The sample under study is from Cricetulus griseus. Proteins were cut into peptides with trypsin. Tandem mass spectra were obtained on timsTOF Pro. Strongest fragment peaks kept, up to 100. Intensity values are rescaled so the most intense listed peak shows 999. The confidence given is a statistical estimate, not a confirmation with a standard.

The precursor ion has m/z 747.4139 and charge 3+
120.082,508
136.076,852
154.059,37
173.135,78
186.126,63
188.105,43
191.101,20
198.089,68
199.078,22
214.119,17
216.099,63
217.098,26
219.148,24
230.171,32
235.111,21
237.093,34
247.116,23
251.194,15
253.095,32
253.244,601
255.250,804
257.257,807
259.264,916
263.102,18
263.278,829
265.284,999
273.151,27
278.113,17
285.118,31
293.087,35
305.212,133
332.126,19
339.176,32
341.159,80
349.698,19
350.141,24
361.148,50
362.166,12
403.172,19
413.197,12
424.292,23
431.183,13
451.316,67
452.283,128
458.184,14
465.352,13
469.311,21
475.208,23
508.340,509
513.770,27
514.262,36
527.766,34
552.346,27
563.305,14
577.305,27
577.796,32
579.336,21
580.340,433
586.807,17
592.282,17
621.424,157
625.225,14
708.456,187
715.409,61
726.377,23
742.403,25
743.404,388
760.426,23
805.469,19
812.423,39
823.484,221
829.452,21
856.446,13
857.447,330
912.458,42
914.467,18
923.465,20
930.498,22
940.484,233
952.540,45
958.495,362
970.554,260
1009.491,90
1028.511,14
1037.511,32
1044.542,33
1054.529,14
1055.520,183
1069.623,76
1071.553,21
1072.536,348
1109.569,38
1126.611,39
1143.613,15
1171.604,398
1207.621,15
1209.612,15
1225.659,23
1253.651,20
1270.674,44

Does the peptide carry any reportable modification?
Yes, record a TMTpro tag on the N-terminus and a TMTpro tag on K14.

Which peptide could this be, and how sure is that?
(+304.21)-FQYNTNVVFDSLGK(+304.21) (prob. 0.99)

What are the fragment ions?
F immonium = 120.082, Y immonium = 136.076, internal NT-H2O = 198.089, internal NV = 214.119, internal NT = 216.099, internal FD = 263.102, internal YN = 278.113, tag ion = 305.212, a1 = 424.292, y1 = 451.316, b1 = 452.283, y2 = 508.340, a2 = 552.346, b2 = 580.340, y3 = 621.424, y4 = 708.456, a3 = 715.409, b3-NH3 = 726.377, b3 = 743.404, y5-H2O = 805.469, y5 = 823.484, a4 = 829.452, b4 = 857.447, a5 = 930.498, b5-H2O = 940.484, y6-H2O = 952.540, b5 = 958.495, y6 = 970.554, a6 = 1044.542, b6-H2O = 1054.529, b6-NH3 = 1055.520, y7 = 1069.623, b6 = 1072.536, a7 = 1143.613, b7 = 1171.604, b8-NH3 = 1253.651, b8 = 1270.674

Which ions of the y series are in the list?
y1, y2, y3, y4, y5, y6 and y7.

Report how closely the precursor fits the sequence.
Expected m/z 747.4117; deviation +2.9 ppm.

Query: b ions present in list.
b1, b2, b3, b4, b5, b6, b7 and b8.

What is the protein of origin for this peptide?
Pantetheinase (Vnn1, G3I740), residues 159 to 172.